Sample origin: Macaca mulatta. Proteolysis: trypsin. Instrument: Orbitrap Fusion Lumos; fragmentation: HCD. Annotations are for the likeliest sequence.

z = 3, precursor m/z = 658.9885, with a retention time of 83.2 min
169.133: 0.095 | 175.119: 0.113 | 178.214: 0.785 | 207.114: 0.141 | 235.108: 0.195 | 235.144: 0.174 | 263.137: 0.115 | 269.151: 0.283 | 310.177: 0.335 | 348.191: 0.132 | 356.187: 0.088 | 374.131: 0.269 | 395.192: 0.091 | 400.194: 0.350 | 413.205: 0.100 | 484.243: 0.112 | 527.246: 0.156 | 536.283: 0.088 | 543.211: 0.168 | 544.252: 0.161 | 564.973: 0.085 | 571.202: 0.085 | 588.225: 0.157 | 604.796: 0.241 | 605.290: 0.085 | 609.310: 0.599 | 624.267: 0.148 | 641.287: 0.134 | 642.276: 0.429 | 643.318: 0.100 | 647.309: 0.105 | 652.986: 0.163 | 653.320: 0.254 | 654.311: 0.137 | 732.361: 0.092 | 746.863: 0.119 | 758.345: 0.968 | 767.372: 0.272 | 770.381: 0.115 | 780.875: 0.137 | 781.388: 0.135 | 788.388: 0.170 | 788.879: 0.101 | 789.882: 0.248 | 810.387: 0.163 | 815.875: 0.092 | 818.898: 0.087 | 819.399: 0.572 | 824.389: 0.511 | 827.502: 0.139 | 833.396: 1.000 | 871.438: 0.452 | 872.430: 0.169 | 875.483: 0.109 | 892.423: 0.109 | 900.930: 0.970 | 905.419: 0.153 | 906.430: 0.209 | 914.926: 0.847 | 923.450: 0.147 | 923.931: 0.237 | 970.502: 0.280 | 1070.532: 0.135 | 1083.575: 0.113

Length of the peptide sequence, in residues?
The peptide has 16 residues.

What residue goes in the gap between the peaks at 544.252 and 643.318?
Taking the difference yields 99.066, in agreement with valine (V), residue mass 99.068.

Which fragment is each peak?
b14^2+ 833.396; y15-H2O^2+ 900.930; b7 758.345; b15^2+ 914.926; y9^2+ 609.310; b14-H2O^2+ 824.389; b3 400.194; y2 310.177; y6 767.372; b11^2+ 653.320; b13^2+ 789.882; b10^2+ 604.796; y13^2+ 788.388; parent-H2O^3+ 652.986; b5 544.252; b8 905.419; b13-H2O^2+ 780.875; y8 1070.532; y4 484.243; b6 643.318

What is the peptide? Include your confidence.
{"RQDGSVDFFRPWSSYK": "99%"}

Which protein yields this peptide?
Ficolin 3 (FCN3, A0A5F7ZYX8), residues 157 to 172 (other genes whose proteins hold it: 1).